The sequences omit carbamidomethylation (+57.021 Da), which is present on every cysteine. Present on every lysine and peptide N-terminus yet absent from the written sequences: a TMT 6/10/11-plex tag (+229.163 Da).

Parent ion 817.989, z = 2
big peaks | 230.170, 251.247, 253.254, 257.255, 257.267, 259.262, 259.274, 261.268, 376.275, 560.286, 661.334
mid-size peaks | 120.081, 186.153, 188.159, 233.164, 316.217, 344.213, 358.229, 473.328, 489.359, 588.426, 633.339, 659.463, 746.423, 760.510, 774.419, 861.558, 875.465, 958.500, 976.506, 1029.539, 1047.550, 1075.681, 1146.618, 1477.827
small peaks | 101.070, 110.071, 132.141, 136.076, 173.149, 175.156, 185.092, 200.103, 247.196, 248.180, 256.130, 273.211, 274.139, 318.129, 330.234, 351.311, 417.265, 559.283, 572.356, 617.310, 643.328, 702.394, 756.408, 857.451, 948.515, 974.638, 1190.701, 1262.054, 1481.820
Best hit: NTDTITTAVLK
Probability correct: 99%
Formula: C66[13C]8H129N15[15N]2O23; Calculated monoisotopic mass: 1633.9656 Da; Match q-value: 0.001; Taxon: Mytilus galloprovincialis; Termini: one end was not made by the enzyme
Marked peaks: {"376.275": "y1", "489.359": "y2", "588.426": "y3", "659.463": "y4", "760.510": "y5", "861.558": "y6", "974.638": "y7", "1075.681": "y8", "344.213": "b1", "560.286": "b3", "661.334": "b4", "774.419": "b5", "875.465": "b6", "976.506": "b7", "1047.550": "b8", "1146.618": "b9", "643.328": "b4-H2O", "756.408": "b5-H2O", "857.451": "b6-H2O", "958.500": "b7-H2O", "1029.539": "b8-H2O", "316.217": "a1", "417.265": "a2", "633.339": "a4", "746.423": "a5", "948.515": "a7", "256.130": "int. TTA-H2O", "274.139": "int. TTA", "318.129": "int. TDT", "230.170": "tag ion"}

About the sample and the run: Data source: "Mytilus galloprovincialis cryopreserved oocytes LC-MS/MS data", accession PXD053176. The material is from Mytilus galloprovincialis. Recorded for this sample: material: oocytes; multiplexed conditions: seawater control, DMSO 1.5 M, ethylene glycol 1.5 M, each cryoprotectant with flash freezing or monitored slow freezing; fraction: 5. Enzyme: trypsin. Mass spectrometer used: LTQ Orbitrap Elite.